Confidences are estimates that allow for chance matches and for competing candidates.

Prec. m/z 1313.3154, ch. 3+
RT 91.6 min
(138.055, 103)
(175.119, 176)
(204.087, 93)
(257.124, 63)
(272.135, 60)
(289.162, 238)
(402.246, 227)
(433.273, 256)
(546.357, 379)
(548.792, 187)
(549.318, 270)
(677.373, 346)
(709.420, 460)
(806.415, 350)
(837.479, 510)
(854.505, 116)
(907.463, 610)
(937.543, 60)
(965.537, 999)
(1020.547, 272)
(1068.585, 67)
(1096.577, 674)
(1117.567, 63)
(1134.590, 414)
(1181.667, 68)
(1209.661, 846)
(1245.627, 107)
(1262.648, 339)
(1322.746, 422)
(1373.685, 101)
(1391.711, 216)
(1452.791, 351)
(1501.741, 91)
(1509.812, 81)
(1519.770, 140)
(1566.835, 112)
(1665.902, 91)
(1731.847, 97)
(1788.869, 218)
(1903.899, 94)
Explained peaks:
mz,ion
965.54,b5
1209.66,b7
1096.58,b6
907.46,y7
837.48,b4
709.42,b3
1322.75,b8
1134.59,y9
546.36,b2
806.42,y6
677.37,y5
1262.65,y10
1020.55,y8
549.32,y4
433.27,b1
289.16,y2
402.25,y3
175.12,y1
1245.63,y10-NH3
1373.69,y11-NH3
1501.74,y12-NH3
1181.67,a7
1068.59,a6
257.12,int(QQ)
1117.57,y9-NH3
937.54,a5
272.14,y2-NH3
Top hit: [+304.2071]-QIYQQMLLEGGVNQEDGPDQQQNLTEQFLNR
Estimated confidence: 0.99
Mods: a TMTpro tag on the N-terminus; Monoisotopic mass: 3936.9237 Da; Precursor mass error: +0.2 ppm; Explained intensity: 82%; Cleavages seen: 18 of 30; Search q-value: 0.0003; Source protein: WD repeat domain 47 (Wdr47, G3V9M3); Protein positions: 457-487; Protein's organism: Rattus norvegicus; Neutral mass: 3936.924 Da; Residues whose order the peaks leave open: E9-Q21

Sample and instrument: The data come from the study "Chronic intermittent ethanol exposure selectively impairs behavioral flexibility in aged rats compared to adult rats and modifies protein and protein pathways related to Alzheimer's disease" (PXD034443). In terms of species, the sample is from Rattus norvegicus. Sample conditions: material: hippocampus; time: young adult (8 weeks old at start); tmt mix: ethanol gavage and water gavage rats; fraction: 21. The proteins underwent trypsin digestion. The instrument was Q Exactive HF.